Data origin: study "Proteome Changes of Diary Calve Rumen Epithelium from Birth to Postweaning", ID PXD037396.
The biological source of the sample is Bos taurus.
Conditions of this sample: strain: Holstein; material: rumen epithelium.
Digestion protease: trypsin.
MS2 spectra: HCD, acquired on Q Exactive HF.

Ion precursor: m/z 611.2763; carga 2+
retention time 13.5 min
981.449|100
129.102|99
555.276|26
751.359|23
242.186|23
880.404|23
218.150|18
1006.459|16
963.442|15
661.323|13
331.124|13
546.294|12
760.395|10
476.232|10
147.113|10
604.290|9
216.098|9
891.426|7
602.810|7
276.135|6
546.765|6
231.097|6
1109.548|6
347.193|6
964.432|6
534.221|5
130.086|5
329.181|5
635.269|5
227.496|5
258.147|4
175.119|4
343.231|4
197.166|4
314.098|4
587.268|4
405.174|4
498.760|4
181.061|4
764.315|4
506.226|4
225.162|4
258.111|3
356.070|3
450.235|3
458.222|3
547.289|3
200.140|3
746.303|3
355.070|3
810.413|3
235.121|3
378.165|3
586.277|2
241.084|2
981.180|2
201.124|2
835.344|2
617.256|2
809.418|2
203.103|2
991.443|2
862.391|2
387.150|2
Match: SQDMVDTAAQR
P(correct): 0.90
Other possibilities: none close
Theoretical neutral mass: 1220.5456 Da | Mass error: -6.1 ppm | Intensity explained: 14% | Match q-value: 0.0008 | Protein: Collagen alpha-1(VII) chain (COL7A1, A0AAA9TK71) | Residues: 152-162 | Measured neutral mass: 1220.538 Da | Order taken from the database: S1-Q2, T7-Q10
Peak assignments: 1006.459: y9, 661.323: y6, 331.124: b3, 546.294: y5, 760.395: y7, 216.098: b2, 891.426: y8, 175.119: y1, 314.098: b3-NH3
Probably mixed in: LKTEFQEEAK [z=2] - 147.113: y1, 218.150: y2, 242.186: b2, 343.231: b3, 347.193: y3, 476.232: y4, 604.290: y5, 751.359: y6, 880.404: y7, 981.449: y8, 1109.548: y9